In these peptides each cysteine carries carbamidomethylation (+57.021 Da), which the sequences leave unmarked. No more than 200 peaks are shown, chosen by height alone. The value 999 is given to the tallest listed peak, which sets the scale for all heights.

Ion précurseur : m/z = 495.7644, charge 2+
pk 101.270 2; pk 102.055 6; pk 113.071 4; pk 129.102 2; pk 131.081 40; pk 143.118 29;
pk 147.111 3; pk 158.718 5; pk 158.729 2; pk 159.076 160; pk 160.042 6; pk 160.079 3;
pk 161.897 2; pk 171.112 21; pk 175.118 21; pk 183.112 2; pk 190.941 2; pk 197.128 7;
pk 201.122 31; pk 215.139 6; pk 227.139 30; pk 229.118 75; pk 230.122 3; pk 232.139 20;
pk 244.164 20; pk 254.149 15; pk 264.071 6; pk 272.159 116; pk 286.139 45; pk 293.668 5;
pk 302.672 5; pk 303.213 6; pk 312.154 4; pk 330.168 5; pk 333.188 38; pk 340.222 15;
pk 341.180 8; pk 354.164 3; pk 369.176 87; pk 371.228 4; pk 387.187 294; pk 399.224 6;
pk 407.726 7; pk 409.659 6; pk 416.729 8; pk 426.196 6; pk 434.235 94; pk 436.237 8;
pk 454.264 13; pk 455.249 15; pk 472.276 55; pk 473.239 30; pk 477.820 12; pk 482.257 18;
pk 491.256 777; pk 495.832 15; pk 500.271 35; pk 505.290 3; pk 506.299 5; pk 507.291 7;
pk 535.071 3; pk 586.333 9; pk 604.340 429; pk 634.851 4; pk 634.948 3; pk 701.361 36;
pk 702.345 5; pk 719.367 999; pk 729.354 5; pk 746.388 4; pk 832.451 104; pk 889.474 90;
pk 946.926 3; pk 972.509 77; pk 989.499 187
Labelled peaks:
- 131.081: a2
- 143.118: int(GI-CO)
- 159.076: b2
- 160.079: b2+i
- 171.112: int(GI)
- 175.118: y1
- 201.122: int(ID-CO)
- 229.118: int(ID)
- 230.122: int(ID)+i
- 232.139: y2
- 244.164: a3
- 254.149: b3-H2O
- 272.159: b3
- 286.139: int(GID)
- 293.668: y6-H2O^2
- 302.672: y6^2
- 333.188: y3
- 369.176: b4-H2O
- 387.187: b4
- 399.224: int(GIDL)
- 407.726: y8-H2O^2
- 416.729: y8^2
- 434.235: y4
- 436.237: y9-H2O^2
- 472.276: a5
- 482.257: b5-H2O
- 491.256: y5
- 500.271: b5
- 586.333: y6-H2O
- 604.340: y6
- 701.361: y7-H2O
- 702.345: y7-NH3
- 719.367: y7
- 832.451: y8
- 889.474: y9
Likeliest peptide: TGIDLGTTGR [99%]
PTMs: none
Molecular formula: C40H71N13O16
Monoisotopic mass: 989.5142 Da
Mass error: +0.1 ppm
Matched intensity: 88%
Backbone bonds with an ion: 9 of 9
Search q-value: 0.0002
Measured neutral mass: 989.514 Da
Order not fixed by the main ion series: none

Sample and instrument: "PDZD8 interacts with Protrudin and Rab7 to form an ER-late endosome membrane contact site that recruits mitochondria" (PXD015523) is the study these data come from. The analysed material came from Homo sapiens. DSP-crosslinked HCT116 lysates; antibody pull-down on protein G magnetic beads, on-column trypsin digestion, C18 StageTips; 50 cm PepMap column, 140 min gradient, Q Exactive Plus, data-dependent top-10 HCD; MaxQuant/Andromeda peak lists. The sample: strain: HCT116; material: cells; treatment: DSP crosslinking; extract: immunoprecipitation, on-bead tryptic digest. Enzyme used for proteolysis: trypsin. The peptides were measured on Q Exactive Plus. Multiply charged fragments may be listed at their singly charged m/z, since the data were charge-deconvoluted.